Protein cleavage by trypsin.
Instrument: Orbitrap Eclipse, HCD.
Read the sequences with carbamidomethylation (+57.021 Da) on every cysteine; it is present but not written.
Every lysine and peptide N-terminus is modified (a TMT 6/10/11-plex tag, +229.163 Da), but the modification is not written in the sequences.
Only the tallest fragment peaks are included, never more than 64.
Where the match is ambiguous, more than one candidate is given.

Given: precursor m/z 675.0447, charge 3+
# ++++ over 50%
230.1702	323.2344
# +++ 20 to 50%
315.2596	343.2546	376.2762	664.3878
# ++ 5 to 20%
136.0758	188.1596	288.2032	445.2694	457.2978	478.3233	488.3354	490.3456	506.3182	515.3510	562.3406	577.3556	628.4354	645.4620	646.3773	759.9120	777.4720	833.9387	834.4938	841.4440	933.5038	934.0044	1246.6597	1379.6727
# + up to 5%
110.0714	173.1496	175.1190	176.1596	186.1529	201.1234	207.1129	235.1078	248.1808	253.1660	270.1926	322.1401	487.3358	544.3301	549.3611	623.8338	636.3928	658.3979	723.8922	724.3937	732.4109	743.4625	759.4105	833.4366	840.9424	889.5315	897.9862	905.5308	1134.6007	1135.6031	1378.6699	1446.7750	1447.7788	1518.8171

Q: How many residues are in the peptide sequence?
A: 14 amino acid residues.

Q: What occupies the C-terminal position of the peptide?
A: Lysine, symbol K.

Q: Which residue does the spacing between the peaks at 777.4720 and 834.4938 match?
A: Observed 57.0218, residue mass 57.0215, matched to glycine (G).

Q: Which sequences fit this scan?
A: LYASLGANDEDIRK
Est. probability: 0.99

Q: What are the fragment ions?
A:
136.0758 → immonium Y
201.1234 → SL internal
207.1129 → YA-CO internal
230.1702 → cleaved tag
235.1078 → YA internal
270.1926 → IR internal
315.2596 → a1
322.1401 → YAS internal
323.2344 → y3 2+
343.2546 → b1
376.2762 → y1
445.2694 → y5 2+
478.3233 → a2
506.3182 → b2
515.3510 → y2-NH3
549.3611 → a3
577.3556 → b3
623.8338 → y9 2+
628.4354 → y3-NH3
636.3928 → a4
645.4620 → y3
646.3773 → b4-H2O
664.3878 → b4
723.8922 → y11 2+
724.3937 → y11 2+ M+1
743.4625 → y4-NH3
759.4105 → y12 2+
759.9120 → y12 2+ M+1
777.4720 → b5
834.4938 → b6
840.9424 → y13 2+
889.5315 → y5
905.5308 → b7
1134.6007 → b9
1135.6031 → b9 M+1
1246.6597 → y9
1378.6699 → b11
1379.6727 → b11 M+1
1446.7750 → y11
1447.7788 → y11 M+1

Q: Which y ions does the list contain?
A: y1, y3, y5, y9, y11, y12 and y13.

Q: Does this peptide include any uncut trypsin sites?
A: Missed cleavage count: 1; located after R13.

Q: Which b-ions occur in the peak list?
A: b1, b2, b3, b4, b5, b6, b7, b9 and b11.